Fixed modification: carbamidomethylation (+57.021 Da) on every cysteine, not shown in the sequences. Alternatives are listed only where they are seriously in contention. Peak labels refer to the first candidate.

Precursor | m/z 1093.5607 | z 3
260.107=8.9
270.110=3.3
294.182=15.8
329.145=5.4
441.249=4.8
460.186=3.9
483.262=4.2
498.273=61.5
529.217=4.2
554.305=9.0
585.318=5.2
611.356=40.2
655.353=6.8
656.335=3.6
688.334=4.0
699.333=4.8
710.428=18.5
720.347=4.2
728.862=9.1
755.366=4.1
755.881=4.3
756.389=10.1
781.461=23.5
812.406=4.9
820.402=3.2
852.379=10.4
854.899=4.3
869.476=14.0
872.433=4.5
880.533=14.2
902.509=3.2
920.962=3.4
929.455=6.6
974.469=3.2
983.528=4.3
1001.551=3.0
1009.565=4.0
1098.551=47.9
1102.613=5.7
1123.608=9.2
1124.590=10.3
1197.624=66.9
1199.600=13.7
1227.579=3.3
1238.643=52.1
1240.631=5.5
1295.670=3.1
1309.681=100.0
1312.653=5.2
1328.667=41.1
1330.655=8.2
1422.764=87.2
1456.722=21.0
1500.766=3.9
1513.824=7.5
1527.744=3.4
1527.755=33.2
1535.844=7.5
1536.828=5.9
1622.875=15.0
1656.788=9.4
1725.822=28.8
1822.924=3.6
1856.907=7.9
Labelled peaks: 294.182 [y2 +FK] | 441.249 [y3 +F] | 498.273 [y4 +G] | 611.356 [y5 +I] | 710.428 [y6 +V] | 781.461 [y7 +A] | 880.533 [y8 +V] | 1009.565 [y9 +E] | 1123.608 [y10 +N] | 1238.643 [y11 +D] | 1309.681 [y12 +A] | 1422.764 [y13 +I] | 1535.844 [y14 +I] | 1622.875 [y15 +S] | 1312.653 [y24^2+] | 483.262 [b5] | 554.305 [b6 +A] | 655.353 [b7 +T] | 756.389 [b8 +T] | 869.476 [b9 +L] | 983.528 [b10 +N] | 1098.551 [b11 +D] | 1197.624 [b12 +V] | 1328.667 [b13 +M] | 1456.722 [b14 +Q] | 728.862 [b14^2+] | 1527.755 [b15 +A] | 1656.788 [b16 +E] | 872.433 [b17^2+ +S] | 1856.907 [b18 +I] | 720.347 [b14-17^2+] | 755.366 [b15-18^2+] | 755.881 [b15-17^2+] | 820.402 [b16-17^2+] | 1725.822 [b17-18] | 260.107 [internal MQ] | 329.145 [internal NDV] | 460.186 [internal NDVM]
Call: RTGPAATTLNDVMQAESIIADNEVAVIGFFK (almost certain, 99%)
Calculated monoisotopic mass: 3277.6653 Da
Precursor error: -1.5 ppm
Bonds covered: 25 of 30
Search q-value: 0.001
From protein: Protein disulfide-isomerase (p4hb, A0A0R4IPV5)
Taxon: Danio rerio
Neutral mass: 3277.660 Da

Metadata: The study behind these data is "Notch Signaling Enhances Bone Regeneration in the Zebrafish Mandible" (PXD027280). Sample organism: Danio rerio. Conditions of this sample: material: regenerating mandible tissue. For digestion, trypsin was used. Instrument: Q Exactive HF. Multiply charged fragments may be listed at their singly charged m/z, since the data were charge-deconvoluted.